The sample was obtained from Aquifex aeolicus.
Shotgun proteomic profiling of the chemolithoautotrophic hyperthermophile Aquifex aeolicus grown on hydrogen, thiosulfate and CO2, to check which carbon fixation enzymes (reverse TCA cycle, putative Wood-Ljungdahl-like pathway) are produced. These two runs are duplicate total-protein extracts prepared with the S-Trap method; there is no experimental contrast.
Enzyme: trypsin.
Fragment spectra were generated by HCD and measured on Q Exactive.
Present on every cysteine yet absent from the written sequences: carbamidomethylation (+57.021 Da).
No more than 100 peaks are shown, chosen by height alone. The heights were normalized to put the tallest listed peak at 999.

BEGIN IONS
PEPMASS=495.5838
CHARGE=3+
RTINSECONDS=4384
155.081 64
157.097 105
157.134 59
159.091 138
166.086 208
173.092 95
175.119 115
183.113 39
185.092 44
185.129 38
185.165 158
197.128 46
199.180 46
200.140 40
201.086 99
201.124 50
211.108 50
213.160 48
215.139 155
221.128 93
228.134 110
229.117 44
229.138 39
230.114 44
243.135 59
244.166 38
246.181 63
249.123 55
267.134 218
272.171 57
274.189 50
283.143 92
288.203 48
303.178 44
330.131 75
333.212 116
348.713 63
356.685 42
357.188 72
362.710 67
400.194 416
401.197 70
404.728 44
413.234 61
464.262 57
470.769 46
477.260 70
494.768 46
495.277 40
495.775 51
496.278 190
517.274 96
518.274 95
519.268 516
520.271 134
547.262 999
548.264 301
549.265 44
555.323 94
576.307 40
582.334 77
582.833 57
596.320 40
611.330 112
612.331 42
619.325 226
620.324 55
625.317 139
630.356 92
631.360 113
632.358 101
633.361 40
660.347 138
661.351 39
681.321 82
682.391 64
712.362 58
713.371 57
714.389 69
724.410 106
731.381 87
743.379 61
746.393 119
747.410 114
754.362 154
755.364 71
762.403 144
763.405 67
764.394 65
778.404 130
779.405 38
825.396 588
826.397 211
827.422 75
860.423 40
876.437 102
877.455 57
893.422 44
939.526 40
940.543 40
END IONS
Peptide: RENFIAEEYSVK
Reliability: 0.99
Molecular formula: C66H101N17O22 | Precursor mass error: -0.8 ppm | Backbone bonds with an ion: 7 of 11 | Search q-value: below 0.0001 | Protein: 1,3 propanediol dehydrogenase (dhaT, O67218) | Location: 211-222 | Taxon: Aquifex aeolicus | Precursor neutral mass: 1483.730 Da | Order not fixed by the main ion series: R1-N3, E8-Y9, V11-K12
Peaks accounted for: y2 (246.181), y3 (333.212), y5 (625.317), y6 (754.362), y7 (825.396), b3 (400.194), b4 (547.262), b5 (660.347), b6 (731.381), b7 (860.423), b6-H2O^2+ (357.188), a4 (519.268), int(AEE) (330.131), b3 13C (401.197), a4 13C (520.271), b4 13C (548.264), b4 13C2 (549.265), b5 13C (661.351), y6 13C (755.364), y7 13C (826.397)